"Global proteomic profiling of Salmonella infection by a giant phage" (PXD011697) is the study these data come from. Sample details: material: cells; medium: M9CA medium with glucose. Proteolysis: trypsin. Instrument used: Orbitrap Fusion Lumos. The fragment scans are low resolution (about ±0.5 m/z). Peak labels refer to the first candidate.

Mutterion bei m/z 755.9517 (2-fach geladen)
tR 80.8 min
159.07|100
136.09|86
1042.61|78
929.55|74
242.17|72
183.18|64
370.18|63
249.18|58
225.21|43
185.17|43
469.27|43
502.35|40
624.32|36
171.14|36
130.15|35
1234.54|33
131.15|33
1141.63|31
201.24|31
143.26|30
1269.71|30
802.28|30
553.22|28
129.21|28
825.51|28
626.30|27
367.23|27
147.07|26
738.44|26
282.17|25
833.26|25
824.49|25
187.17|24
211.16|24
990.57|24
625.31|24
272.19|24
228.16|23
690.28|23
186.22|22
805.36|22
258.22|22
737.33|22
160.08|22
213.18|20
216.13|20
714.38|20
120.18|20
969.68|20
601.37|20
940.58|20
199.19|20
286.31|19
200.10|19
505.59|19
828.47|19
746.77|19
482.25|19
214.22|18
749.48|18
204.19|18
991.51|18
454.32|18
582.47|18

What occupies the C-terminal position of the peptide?
Lysine, i.e. K.

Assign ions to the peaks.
[(147.07, "y1+"), (502.35, "y5+"), (601.37, "y6+"), (714.38, "y7+"), (828.47, "y8+"), (929.55, "y9+"), (1042.61, "y10+"), (1141.63, "y11+"), (1269.71, "y12+"), (242.17, "b2+"), (370.18, "b3+"), (469.27, "b4+"), (582.47, "b5+"), (225.21, "b2-NH3+"), (746.77, "prec-H2O++")]

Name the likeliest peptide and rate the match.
{"LQQVITNLVGNAIK": "confident"}

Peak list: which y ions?
y1, y5, y6, y7, y8, y9, y10, y11 and y12.